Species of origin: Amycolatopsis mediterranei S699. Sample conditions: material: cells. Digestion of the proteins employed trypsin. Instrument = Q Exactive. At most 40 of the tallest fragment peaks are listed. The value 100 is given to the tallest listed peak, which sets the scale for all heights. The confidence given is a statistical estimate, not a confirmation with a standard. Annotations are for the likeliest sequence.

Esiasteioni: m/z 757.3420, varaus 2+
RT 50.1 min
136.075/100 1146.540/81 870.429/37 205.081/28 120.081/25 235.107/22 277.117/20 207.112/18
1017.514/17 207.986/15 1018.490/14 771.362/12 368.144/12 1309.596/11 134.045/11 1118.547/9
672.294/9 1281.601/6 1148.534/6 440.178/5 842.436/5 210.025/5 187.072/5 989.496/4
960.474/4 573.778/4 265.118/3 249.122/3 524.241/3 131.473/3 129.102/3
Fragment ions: 120.081: F immonium; 134.045: y1; 136.075: Y immonium; 187.072: b2; 205.081: y2; 207.112: YA-CO internal; 235.107: YA internal; 249.122: FE-CO internal; 277.117: FE internal; 368.144: y3; 440.178: FEY internal; 573.778: b10++; 672.294: b6; 771.362: b7; 842.436: a8; 870.429: b8; 1017.514: b9; 1118.547: a10; 1146.540: b10; 1281.601: a11; 1309.596: b11
Leading candidate: ADVDDRVVFEYAD
Estimated probability: 99%
Mods: none | Molecular formula: C66H96N16O25 | Precursor error: -2.5 ppm | Backbone bonds with an ion: 8 of 12 | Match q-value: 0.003 | Protein: 27-O-demethylrifamycin SV methyltransferase (RAM_03320, G0FUS0) | Position in protein: 105-117 | Precursor neutral mass: 1512.669 Da